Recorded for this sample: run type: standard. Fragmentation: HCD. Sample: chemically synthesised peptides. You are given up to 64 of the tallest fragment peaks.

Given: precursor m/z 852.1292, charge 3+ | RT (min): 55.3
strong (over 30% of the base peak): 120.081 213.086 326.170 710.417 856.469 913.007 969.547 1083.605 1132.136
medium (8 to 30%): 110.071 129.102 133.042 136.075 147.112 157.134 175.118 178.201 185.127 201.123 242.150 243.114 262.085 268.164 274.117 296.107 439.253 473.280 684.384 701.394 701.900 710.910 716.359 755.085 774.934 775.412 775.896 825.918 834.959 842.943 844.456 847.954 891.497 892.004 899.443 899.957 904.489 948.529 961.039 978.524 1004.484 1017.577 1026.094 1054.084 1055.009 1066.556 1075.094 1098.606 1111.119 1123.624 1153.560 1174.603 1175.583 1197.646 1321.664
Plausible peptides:
  GSFPDIIIYEYPSLRPYRVLR, highly likely, 90%
Mods: none | Molecular formula: C121H184N30O31 | Precursor error: -3.4 ppm | Bond coverage: 9 of 20 | Observed mass: 2553.366 Da
Peak annotations: 120.081 [imm. F], 136.075 [imm. Y], 175.118 [y1], 201.123 [internal SL], 213.086 [internal PD], 274.117 [b3-H2O], 326.170 [internal PDI], 439.253 [internal PDII], 701.900 [y11-NH3^2], 710.417 [y11^2], 755.085 [y18^3], 774.934 [y12^2], 847.954 [y13-NH3^2], 856.469 [y13^2], 904.489 [y14-NH3^2], 913.007 [y14^2], 961.039 [y15-NH3^2], 969.547 [y15^2], 1017.577 [y16-NH3^2], 1026.094 [y16^2], 1075.094 [y17-NH3^2], 1083.605 [y17^2], 1123.624 [y18-NH3^2], 1132.136 [y18^2]